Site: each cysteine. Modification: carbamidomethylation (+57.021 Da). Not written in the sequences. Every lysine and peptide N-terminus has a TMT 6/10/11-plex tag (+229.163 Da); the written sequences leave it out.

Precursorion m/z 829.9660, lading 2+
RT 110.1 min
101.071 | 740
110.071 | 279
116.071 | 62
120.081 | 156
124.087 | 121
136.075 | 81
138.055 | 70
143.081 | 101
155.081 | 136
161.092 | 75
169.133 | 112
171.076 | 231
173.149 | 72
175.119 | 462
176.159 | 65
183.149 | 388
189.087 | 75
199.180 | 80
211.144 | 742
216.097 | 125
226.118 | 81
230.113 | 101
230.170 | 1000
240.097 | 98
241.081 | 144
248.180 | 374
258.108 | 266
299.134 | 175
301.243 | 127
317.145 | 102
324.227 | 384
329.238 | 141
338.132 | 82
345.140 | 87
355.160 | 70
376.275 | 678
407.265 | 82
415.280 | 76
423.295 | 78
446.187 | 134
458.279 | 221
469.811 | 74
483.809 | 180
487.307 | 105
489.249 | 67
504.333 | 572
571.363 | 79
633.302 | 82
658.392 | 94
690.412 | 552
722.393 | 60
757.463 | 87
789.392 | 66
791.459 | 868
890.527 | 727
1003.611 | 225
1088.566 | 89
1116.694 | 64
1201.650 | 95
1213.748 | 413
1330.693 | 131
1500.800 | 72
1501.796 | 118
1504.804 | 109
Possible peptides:
- VELSVSGQNLLDR, 90%
Modified residues: only the fixed ones
Mass error: -1.7 ppm
Cleavages seen: 6 of 12
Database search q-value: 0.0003
Protein match: Copine-2 (Cpne2, P59108)
Neutral mass: 1657.917 Da
Peak identities: 175.12 y1, 1088.57 y10, 1201.65 y11, 1330.69 y12, 329.24 b1, 458.28 b2, 571.36 b3, 658.39 b4, 757.46 b5, 301.24 a1, 101.07 Q immonium, 230.17 cleaved tag

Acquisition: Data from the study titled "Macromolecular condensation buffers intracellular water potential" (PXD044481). Derived from Mus musculus. Sample details: material: primary lung fibroblasts; tmt channels: control, hypoosmotic, hyperosmotic, low temperature, high temperature (duplicates) mixed in one run. Digestion was done with trypsin. Peptides were fragmented with HCD and the spectra were recorded on Q Exactive.